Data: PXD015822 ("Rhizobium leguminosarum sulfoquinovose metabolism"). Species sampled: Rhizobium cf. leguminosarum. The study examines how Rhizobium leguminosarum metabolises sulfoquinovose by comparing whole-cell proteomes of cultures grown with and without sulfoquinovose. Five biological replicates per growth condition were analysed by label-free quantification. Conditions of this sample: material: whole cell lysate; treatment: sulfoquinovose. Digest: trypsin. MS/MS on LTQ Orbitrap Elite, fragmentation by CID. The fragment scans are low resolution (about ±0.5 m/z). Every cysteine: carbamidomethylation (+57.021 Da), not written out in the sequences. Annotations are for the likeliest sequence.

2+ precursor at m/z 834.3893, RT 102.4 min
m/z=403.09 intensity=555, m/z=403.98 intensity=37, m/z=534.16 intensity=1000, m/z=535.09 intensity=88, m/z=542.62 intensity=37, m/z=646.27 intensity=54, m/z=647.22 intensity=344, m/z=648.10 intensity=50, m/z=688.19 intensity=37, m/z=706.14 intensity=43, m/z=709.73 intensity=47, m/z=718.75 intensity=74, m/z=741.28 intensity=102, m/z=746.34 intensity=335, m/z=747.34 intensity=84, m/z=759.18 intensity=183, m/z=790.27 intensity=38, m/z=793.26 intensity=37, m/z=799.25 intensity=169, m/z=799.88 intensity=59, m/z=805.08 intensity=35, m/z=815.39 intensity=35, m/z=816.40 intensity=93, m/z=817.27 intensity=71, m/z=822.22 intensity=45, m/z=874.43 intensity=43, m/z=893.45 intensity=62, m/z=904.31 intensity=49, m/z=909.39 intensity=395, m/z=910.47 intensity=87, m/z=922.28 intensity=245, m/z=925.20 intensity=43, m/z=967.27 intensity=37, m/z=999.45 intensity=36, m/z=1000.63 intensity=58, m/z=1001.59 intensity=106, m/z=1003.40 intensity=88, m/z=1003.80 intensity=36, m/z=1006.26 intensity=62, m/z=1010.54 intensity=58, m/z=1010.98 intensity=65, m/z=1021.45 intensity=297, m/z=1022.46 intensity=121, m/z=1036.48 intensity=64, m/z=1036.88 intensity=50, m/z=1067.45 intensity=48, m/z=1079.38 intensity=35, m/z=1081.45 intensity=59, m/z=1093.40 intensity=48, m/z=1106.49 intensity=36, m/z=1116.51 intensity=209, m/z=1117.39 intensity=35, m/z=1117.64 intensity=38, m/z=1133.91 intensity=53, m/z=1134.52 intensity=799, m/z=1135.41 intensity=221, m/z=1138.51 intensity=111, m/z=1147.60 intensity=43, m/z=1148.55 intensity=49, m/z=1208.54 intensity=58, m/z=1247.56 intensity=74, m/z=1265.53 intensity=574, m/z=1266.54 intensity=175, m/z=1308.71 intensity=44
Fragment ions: 403.09 -> y3 | 534.16 -> y4 | 647.22 -> y5 | 746.34 -> y6 | 909.39 -> y7 | 1022.46 -> y8 | 1208.54 -> y10 | 646.27 -> b7 | 759.18 -> b8 | 922.28 -> b9 | 1021.45 -> b10 | 1134.52 -> b11 | 1265.53 -> b12 | 741.28 -> b8-18 | 904.31 -> b9-18 | 1003.40 -> b10-18 | 1116.51 -> b11-18 | 1247.56 -> b12-18 | 1106.49 -> a11 | 403.98 -> y3 M+1 | 535.09 -> y4 M+1 | 648.10 -> y5 M+1 | 747.34 -> y6 M+1 | 910.47 -> y7 M+1 | 1117.39 -> b11-18 M+1 | 1135.41 -> b11 M+1 | 1266.54 -> b12 M+1
Matches:
1. DTAGDDALYVLMPMR [near certain, 99%]
PTMs: none
Calculated mass: 1666.7695 Da
Bond coverage: 7 of 14
Residues the ladder does not order: D1-D5, D6-A7, P13-R15